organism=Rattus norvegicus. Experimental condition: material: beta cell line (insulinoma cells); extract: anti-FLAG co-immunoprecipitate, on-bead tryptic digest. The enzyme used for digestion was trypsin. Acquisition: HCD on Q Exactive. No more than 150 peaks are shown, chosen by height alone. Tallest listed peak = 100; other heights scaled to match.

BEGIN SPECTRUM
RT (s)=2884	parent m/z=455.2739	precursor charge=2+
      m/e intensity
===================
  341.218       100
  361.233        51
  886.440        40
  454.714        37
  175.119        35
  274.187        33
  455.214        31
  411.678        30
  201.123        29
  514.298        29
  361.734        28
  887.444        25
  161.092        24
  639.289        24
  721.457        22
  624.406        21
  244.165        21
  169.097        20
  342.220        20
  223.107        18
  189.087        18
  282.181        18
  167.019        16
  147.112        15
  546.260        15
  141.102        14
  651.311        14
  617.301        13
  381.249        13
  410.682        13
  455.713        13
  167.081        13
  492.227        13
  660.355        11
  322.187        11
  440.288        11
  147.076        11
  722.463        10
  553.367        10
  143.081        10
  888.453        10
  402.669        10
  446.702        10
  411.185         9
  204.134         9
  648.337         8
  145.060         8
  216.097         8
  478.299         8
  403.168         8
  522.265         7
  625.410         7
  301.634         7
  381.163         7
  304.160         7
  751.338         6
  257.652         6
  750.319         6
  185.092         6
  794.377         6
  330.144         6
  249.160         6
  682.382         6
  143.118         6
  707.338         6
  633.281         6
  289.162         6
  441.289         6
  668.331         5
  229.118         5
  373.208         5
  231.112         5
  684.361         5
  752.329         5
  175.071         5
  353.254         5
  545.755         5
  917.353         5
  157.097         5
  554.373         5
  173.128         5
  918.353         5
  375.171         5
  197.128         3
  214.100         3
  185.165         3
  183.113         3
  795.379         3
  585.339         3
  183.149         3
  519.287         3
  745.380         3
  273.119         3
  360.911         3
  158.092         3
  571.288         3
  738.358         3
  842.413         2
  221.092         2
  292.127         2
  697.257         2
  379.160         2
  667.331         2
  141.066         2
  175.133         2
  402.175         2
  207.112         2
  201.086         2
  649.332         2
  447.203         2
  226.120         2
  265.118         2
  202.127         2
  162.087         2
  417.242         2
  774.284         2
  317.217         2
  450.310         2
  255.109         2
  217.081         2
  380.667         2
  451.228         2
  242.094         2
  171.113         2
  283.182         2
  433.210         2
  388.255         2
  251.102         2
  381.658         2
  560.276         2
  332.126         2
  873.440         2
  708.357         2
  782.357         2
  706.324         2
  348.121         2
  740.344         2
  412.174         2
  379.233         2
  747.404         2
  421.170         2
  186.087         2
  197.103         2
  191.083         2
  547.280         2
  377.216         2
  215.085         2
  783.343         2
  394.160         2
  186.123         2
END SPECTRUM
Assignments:
mz,ion
341.218,y3
361.233,y7^2
361.734,y7^2 iso1
161.092,a2
721.457,y7
624.406,y6
244.165,y2
342.220,y3 iso1
189.087,b2
282.181,internal PAI
147.112,y1
381.249,internal PAIV
440.288,y4
722.463,y7 iso1
553.367,y5
478.299,internal PAIVP
625.410,y6 iso1
441.289,y4 iso1
554.373,y5 iso1
283.182,internal PAI iso1
Ranking: {"TSPAIVPPK": "99%"}
Chemical formula: C42H72N10O12; Bond coverage: 7 of 8; Protein match: Senataxin (Setx, A0A8I5ZYQ6); Protein's organism: Rattus norvegicus; Precursor neutral mass: 908.533 Da; Order not fixed by the main ion series: T1-S2